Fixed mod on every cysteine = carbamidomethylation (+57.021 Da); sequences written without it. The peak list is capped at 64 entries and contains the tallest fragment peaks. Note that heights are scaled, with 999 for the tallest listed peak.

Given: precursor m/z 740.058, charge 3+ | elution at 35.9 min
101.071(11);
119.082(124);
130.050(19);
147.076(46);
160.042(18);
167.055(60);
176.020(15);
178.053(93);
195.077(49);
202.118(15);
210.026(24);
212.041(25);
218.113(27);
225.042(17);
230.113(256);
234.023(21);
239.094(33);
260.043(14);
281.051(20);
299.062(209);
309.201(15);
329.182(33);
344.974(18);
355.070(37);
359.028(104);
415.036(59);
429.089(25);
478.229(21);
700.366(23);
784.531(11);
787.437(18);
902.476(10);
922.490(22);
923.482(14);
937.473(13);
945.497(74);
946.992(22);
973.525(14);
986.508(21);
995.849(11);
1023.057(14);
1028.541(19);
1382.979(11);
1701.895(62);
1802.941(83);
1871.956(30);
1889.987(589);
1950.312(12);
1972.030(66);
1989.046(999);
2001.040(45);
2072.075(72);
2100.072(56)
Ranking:
- TQVSTQAEQLRRQLTPYAQ, probability 90%
Calculated monoisotopic mass: 2217.1502 Da; Backbone bonds with an ion: 8 of 18; Source protein: Apolipoprotein A-IV (APOA4, P06727); Position in protein: 144-162; Taxon: Homo sapiens; Precursor neutral mass: 2217.152 Da
Fragment assignments: 1989.046: y(17); 1889.987: y(16); 230.113: b(2); 1802.941: y(15); 945.497: y(16)^2+; 2072.075: b(18); 1972.030: y(17)-17; 1701.895: y(14); 2100.072: y(18)-17; 147.076: y(1); 2001.040: b(17); 329.182: b(3); 1871.956: y(16)-18; 218.113: y(2); 986.508: y(17)-17^2+; 478.229: y(4); 130.050: y(1)-17; 787.437: y(13)^2+; 202.118: a(2); 101.071: imm. Q

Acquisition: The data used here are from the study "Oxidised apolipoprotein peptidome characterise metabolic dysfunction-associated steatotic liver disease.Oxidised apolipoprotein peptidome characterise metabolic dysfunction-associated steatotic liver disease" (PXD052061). Taxonomy: Homo sapiens. Recorded for this sample: material: serum. The peptides were not produced by a protease digestion step. Run on Q Exactive.